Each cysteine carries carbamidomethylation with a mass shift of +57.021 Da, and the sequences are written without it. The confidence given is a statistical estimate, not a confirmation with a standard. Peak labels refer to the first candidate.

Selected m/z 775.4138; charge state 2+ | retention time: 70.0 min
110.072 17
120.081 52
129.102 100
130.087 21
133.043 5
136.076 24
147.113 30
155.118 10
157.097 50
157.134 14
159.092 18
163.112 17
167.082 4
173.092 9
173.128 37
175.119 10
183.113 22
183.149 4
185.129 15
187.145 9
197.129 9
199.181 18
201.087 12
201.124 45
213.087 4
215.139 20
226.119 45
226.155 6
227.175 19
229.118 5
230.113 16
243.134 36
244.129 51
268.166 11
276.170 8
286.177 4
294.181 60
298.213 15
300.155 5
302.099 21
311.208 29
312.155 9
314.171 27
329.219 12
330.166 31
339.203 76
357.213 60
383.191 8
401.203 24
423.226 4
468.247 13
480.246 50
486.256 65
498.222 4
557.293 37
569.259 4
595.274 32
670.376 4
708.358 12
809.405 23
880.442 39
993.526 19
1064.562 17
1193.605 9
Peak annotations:
m/z 120.081: imm F
m/z 129.102: a1
m/z 130.087: y1-NH3
m/z 147.113: y1
m/z 157.097: b1
m/z 157.134: internal AL-CO
m/z 173.092: internal AT
m/z 173.128: internal SI-CO
m/z 183.113: internal SI-H2O
m/z 185.129: internal AL
m/z 187.145: internal TL-CO
m/z 197.129: internal TL-H2O
m/z 201.087: internal EA
m/z 201.124: internal SI
m/z 215.139: internal TL
m/z 226.119: b2-H2O
m/z 229.118: internal LD
m/z 243.134: internal IE
m/z 244.129: b2
m/z 268.166: internal LAT-H2O
m/z 276.170: y2-H2O
m/z 286.177: internal LAT
m/z 294.181: y2
m/z 302.099: internal DGE
m/z 312.155: internal SIE-H2O
m/z 314.171: internal IEA
m/z 329.219: a3
m/z 330.166: internal SIE
m/z 339.203: b3-H2O
m/z 357.213: b3
m/z 401.203: internal SIEA
m/z 423.226: y3
m/z 468.247: b4-H2O
m/z 480.246: y4
m/z 486.256: b4
m/z 557.293: b5
m/z 595.274: y5
m/z 670.376: b6
m/z 708.358: y6
m/z 809.405: y7
m/z 880.442: y8
m/z 993.526: y9
m/z 1064.562: y10
m/z 1193.605: y11
Ranking:
1. [+43.0058]-LSIEALATLDGEFK (prob. 90%)
Mods: carbamylation on the N-terminus | Formula: C69H112N16O24 | Monoisotopic mass: 1548.8035 Da | Precursor error: +6.1 ppm | Cleavages seen: 13 of 13 | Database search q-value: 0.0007 | Stretches of unproven order: none

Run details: Digestion enzyme: trypsin. Tandem mass spectra were obtained on Q Exactive by means of HCD fragmentation.